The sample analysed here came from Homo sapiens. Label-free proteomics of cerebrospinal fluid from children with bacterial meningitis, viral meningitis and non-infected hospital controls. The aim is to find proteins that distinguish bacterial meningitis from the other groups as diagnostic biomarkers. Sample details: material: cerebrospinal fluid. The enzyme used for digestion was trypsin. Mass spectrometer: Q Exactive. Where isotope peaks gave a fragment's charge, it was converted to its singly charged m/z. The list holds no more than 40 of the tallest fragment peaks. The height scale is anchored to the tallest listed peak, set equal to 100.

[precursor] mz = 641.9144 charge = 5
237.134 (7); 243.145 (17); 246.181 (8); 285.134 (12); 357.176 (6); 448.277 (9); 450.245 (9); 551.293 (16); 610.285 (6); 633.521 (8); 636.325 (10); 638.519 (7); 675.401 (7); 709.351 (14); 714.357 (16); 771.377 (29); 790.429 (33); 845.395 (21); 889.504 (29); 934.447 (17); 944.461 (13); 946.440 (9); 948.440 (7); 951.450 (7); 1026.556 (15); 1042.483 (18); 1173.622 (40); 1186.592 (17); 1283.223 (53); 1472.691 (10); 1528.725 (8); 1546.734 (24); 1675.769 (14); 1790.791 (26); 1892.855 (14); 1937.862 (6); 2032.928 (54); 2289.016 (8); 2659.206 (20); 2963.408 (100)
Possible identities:
- [+57.0215]-GKWERPFEVKDTEEEDFHVDQVTTVK 0.70
Observed mass: 3204.536 Da
Peak annotations: 237.134 = HV internal | 243.145 = b(2) | 246.181 = y(2) | 285.134 = FH internal | 448.277 = y(4) | 636.325 = y(11)-NH3^2+ | 675.401 = y(6) | 709.351 = y(12)^2+ | 714.357 = b(5) | 790.429 = y(7) | 889.504 = y(8) | 946.440 = y(16)^2+ | 1026.556 = y(9) | 1173.622 = y(10) | 1186.592 = b(9) | 1528.725 = y(13)-H2O | 1546.734 = y(13) | 1675.769 = y(14) | 2032.928 = b(16) | 2659.206 = b(21) | 2963.408 = y(24)